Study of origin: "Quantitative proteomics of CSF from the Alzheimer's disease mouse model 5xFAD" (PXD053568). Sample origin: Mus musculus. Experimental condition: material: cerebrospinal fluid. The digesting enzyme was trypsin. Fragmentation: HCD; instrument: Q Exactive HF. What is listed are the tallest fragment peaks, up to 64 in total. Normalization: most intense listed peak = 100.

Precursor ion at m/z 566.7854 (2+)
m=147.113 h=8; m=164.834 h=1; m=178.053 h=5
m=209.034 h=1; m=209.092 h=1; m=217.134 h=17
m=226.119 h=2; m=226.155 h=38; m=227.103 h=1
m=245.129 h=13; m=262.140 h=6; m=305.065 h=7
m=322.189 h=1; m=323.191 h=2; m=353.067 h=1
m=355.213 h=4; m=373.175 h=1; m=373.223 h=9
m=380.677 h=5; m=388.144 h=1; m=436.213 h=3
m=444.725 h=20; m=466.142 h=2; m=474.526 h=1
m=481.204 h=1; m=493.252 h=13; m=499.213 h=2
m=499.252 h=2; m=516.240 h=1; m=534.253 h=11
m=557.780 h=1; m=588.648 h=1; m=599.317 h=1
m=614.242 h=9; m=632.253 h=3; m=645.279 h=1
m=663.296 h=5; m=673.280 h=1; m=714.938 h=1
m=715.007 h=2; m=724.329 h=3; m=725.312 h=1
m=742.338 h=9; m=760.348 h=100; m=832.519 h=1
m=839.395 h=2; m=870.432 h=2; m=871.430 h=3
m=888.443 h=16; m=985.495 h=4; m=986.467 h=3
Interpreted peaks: 147.113 [y1]; 209.092 [int. PE-H2O]; 217.134 [a2]; 226.155 [int. PK]; 227.103 [int. PE]; 245.129 [b2]; 262.140 [y2]; 355.213 [b3-H2O]; 373.175 [y3-NH3]; 373.223 [b3]; 380.677 [y7²⁺]; 388.144 [int. GSQD]; 444.725 [y8²⁺]; 493.252 [y9²⁺]; 499.213 [int. PEGSQ]; 516.240 [y5-H2O]; 534.253 [y5]; 557.780 [precursor-H2O²⁺]; 599.317 [b5]; 614.242 [int. PEGSQD]; 645.279 [y6-H2O]; 663.296 [y6]; 742.338 [y7-H2O]; 760.348 [y7]; 870.432 [y8-H2O]; 871.430 [b8]; 888.443 [y8]; 985.495 [y9]; 986.467 [b9]
Top candidate: FPKPEGSQDK
Conf.: firm
Runners-up: none in contention
Calculated mass: 1131.5560 Da
Explained intensity: 87%
Organism: Mus musculus
Cleavage: one end was not made by the enzyme
Residues the ladder does not order: G6-Q8